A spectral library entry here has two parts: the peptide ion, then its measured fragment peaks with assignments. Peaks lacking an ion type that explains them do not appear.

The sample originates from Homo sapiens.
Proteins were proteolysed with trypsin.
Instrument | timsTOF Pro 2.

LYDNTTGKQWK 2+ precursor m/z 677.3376
249.16 29 a2
374.20 15 y6(2+)
461.26 33 y3
488.22 18 b4-H2O
607.27 34 b5
646.36 62 y5
668.33 71 p-H2O(2+)
747.41 52 y6
848.46 74 y7
945.49 40 y8-NH3
962.49 87 y8
1021.50 31 b9
1059.53 111 y9-H2O
1077.52 308 y9
1240.59 201 y10
1353.67 999 p
Assignment confidence: 99%

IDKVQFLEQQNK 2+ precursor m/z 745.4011
357.21 12 b3
375.20 11 int(VQF)
456.28 18 b4
518.26 21 int(QFLE)
584.34 49 b5
646.32 51 y5
672.36 11 b11(2+)
731.41 38 b6
759.39 87 y6
889.44 14 y7-NH3
906.47 52 y7
973.53 33 b8
1017.50 26 y8-NH3
1034.52 111 y8
1133.59 69 y9
1261.68 139 y10
1376.71 40 y11
1489.79 999 p
Assignment confidence: 99%

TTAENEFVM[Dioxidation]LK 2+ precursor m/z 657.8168
256.13 59 b3-H2O
260.20 61 y2
423.23 248 y3
521.26 68 y8(2+)
522.29 281 y4
556.78 63 y9(2+)
598.78 74 y10-NH3(2+)
629.25 173 b6-NH3
649.31 68 p-NH3(2+)
669.36 711 y5
798.40 399 y6
895.42 81 y7-NH3
912.45 873 y7
1024.47 137 y8-NH3
1041.49 768 y8
1095.49 115 y9-NH3
1112.53 999 y9
1195.55 113 y10-H2O
Assignment confidence: 90%

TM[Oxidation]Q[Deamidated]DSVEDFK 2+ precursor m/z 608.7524
294.18 119 y2
409.21 75 y3
520.24 59 y4-H2O
538.25 125 y4
558.24 77 y9(2+)
599.76 194 p-H2O(2+)
637.31 165 y5
724.34 374 y6
822.37 76 y7-NH3
839.37 291 y7
950.41 72 y8-H2O
968.41 999 y8
1051.46 59 y9-CH4SO
1115.47 122 y9
Assignment confidence: 99%